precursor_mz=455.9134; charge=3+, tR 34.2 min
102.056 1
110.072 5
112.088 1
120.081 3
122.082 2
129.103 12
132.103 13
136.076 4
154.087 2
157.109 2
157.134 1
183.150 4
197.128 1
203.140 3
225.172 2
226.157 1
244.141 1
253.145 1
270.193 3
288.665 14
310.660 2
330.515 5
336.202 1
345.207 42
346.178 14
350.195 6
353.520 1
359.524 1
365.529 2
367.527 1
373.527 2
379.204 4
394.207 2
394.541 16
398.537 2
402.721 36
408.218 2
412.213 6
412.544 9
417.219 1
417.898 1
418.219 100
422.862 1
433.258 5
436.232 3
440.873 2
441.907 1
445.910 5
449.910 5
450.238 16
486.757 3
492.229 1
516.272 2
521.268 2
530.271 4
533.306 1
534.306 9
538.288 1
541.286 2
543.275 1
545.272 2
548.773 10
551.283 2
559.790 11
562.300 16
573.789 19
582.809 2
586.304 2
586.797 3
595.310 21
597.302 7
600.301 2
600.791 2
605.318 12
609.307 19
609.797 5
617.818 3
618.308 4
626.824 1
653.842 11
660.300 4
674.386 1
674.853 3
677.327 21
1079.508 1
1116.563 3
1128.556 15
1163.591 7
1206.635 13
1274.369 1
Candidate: RLYEDRRSSAL
How sure: 0.99
Mods: none; Chemical formula: C57H96N20O19; Share of listed intensity explained: 43%; Bonds covered: 8 of 10; Species: Homo sapiens; Measured neutral mass: 1364.718 Da
Labelled peaks: imm E 102.06, imm R-NH3 112.09, y1 132.10, imm Y 136.08, y2 203.14, RS internal 244.14, b2 270.19, y6-H2O 2+ 336.20, y6 2+ 345.21, y7-NH3 2+ 394.21, y7 2+ 402.72, b6-H2O 2+ 408.22, b6 2+ 417.22, b3 433.26, parent-H2O 3+ 449.91, parent-NH3 3+ 450.24, b7-NH3 2+ 486.76, y5-NH3 516.27, b8-NH3 2+ 530.27, y5 533.31, a4 534.31, b4-NH3 545.27, y9 2+ 548.77, b4 562.30, b9-NH3 2+ 573.79, y10 2+ 605.32, b10-NH3 2+ 609.31, b10 2+ 617.82, b5-NH3 660.30, b5 677.33, y9-NH3 1079.51, b9 1163.59

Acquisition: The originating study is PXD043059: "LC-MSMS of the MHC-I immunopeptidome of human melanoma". Organism: Homo sapiens. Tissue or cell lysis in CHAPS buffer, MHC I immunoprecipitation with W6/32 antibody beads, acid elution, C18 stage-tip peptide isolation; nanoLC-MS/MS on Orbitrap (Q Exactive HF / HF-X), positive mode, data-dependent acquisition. Experimental condition: extract: MHC class I immunoprecipitated peptides. Undigested sample; no protease applied.